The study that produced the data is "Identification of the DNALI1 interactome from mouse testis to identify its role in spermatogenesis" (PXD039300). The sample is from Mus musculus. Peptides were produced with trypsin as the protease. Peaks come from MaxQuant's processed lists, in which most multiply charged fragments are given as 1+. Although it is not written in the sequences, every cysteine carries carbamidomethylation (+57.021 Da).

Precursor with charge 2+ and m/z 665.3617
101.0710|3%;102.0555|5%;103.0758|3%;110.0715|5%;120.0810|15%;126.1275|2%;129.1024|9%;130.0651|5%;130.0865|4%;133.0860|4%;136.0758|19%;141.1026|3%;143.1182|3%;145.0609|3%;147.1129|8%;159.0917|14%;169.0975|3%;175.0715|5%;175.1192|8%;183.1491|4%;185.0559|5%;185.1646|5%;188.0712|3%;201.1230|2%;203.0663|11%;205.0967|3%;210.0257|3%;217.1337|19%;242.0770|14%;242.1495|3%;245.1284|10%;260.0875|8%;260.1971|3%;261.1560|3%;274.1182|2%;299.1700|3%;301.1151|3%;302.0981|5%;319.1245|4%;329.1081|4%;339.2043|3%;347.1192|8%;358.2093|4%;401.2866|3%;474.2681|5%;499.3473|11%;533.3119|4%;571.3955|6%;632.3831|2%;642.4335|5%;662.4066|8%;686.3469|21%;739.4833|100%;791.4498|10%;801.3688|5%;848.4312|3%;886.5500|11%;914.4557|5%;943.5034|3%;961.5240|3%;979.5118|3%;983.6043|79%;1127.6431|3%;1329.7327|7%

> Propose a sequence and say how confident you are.
DSGSPFPAAVILR - high, 99%

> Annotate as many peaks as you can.
120.0810 -> imm. F; 141.1026 -> internal PA-CO; 145.0609 -> internal SG; 169.0975 -> internal PA; 175.0715 -> a2; 175.1192 -> y1; 185.0559 -> b2-H2O; 203.0663 -> b2; 217.1337 -> internal PF-CO; 242.0770 -> b3-H2O; 242.1495 -> internal AAV; 245.1284 -> internal PF; 260.0875 -> b3; 319.1245 -> a4; 329.1081 -> b4-H2O; 339.2043 -> internal PAAV; 347.1192 -> b4; 401.2866 -> y3; 571.3955 -> y5; 642.4335 -> y6; 739.4833 -> y7; 886.5500 -> y8; 983.6043 -> y9